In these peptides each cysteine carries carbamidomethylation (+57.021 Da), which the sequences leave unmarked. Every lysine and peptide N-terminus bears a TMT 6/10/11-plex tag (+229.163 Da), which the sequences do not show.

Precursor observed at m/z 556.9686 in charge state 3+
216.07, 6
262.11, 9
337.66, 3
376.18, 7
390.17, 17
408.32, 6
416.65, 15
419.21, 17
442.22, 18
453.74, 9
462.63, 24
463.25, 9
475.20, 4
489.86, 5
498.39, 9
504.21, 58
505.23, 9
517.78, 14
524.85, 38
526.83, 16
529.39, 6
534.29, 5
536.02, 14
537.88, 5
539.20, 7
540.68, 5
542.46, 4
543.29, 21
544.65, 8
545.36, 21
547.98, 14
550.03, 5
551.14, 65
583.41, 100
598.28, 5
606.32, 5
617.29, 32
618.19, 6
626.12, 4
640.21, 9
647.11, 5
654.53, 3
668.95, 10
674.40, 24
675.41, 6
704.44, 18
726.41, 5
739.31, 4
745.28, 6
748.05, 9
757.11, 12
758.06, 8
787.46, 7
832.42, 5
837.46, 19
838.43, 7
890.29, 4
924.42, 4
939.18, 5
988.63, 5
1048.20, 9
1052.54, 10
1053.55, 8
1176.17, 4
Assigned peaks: y2 = 262.11, y4 = 390.17, y5 = 504.21, y6 = 617.29, y7 = 745.28, y8 = 832.42, y8^2+ = 416.65, y9^2+ = 498.39, b3 = 543.29, b4 = 674.40, b5 = 837.46, b5^2+ = 419.21, b6 = 924.42, b6^2+ = 462.63, b7 = 1052.54, b7^2+ = 526.83, b8^2+ = 583.41, b9^2+ = 640.21, b10^2+ = 668.95, b11^2+ = 704.44, b12^2+ = 748.05, b6-H2O^2+ = 453.74, b7-H2O^2+ = 517.78, parent-H2O^3+ = 551.14, y5 iso1 = 505.23, y6 iso1 = 618.19, b4 iso1 = 675.41, b5 iso1 = 838.43, b7 iso1 = 1053.55
Candidate sequences:
- LTVMYSQINGASR [0.99]
Chemical formula: C69[13C]4H122N19[15N]O22S | Matched intensity: 67% | Bonds covered: 10 of 12 | Protein: E3 ubiquitin/ISG15 ligase TRIM25 (TRIM25, Q14258) | Position in protein: 206-218 | Species: Homo sapiens | Neutral mass: 1667.884 Da | Order not shown by the fragments: L1-V3

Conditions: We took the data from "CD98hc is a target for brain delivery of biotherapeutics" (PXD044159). The sample derives from Homo sapiens. Protease used: trypsin. These are CID spectra acquired on Orbitrap Fusion. Expect fragment mass errors of up to 0.5 m/z.